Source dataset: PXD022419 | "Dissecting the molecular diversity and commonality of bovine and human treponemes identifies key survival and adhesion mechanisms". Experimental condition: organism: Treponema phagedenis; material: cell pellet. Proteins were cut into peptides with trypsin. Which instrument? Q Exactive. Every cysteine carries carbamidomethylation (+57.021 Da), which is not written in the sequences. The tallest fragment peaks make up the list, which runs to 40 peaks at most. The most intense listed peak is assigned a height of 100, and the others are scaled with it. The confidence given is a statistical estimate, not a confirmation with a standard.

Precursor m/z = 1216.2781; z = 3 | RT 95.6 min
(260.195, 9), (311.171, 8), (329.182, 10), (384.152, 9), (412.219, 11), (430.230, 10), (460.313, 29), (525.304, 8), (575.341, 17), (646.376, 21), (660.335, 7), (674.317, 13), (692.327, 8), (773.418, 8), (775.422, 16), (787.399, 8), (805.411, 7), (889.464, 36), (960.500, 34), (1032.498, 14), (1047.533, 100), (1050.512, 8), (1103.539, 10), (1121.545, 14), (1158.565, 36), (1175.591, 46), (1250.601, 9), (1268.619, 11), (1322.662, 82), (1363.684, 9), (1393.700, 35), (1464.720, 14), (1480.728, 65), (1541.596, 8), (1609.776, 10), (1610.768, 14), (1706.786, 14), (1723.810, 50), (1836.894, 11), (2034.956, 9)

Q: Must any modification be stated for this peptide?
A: None.

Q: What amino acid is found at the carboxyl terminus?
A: The residue is lysine (K).

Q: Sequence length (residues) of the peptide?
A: Residue count: 34.

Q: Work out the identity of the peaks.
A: 260.195 -> y2+ | 311.171 -> internal TIN-H2O | 329.182 -> internal TIN | 430.230 -> internal TINT | 460.313 -> y4+ | 575.341 -> y5+ | 646.376 -> y6+ | 674.317 -> b6-H2O+ | 692.327 -> b6+ | 775.422 -> y7+ | 787.399 -> b7-H2O+ | 805.411 -> b7+ | 889.464 -> y8+ | 960.500 -> y9+ | 1032.498 -> b10-H2O+ | 1047.533 -> y10+ | 1050.512 -> b10+ | 1103.539 -> b11-H2O+ | 1121.545 -> b11+ | 1158.565 -> y11-NH3+ | 1175.591 -> y11+ | 1250.601 -> b12-H2O+ | 1268.619 -> b12+ | 1322.662 -> y12+ | 1363.684 -> b13-H2O+ | 1393.700 -> y13+ | 1480.728 -> y14+ | 1609.776 -> y15+ | 1610.768 -> y15+ 13C | 1706.786 -> y16-NH3+ | 1723.810 -> y16+ | 1836.894 -> y17+ | 2034.956 -> y19-NH3+

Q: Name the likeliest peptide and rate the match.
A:
1. LTENSFLSSAAFITINTINESAFQSANEADSLIK (near certain)

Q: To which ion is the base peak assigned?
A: Ion: y10+. m/z: 1047.533. Corresponds to the last 10 residues (SANEADSLIK), charge 1+.

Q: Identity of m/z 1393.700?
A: You are looking at y13+ at m/z 1393.700, which corresponds to the last 13 residues (AFQSANEADSLIK), charge 1+.

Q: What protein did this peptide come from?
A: Uncharacterized protein (FUT82_00265, A0AAE6IRW9, Treponema phagedenis), residues 228 to 261 (not unique: other genes encoding it, 1).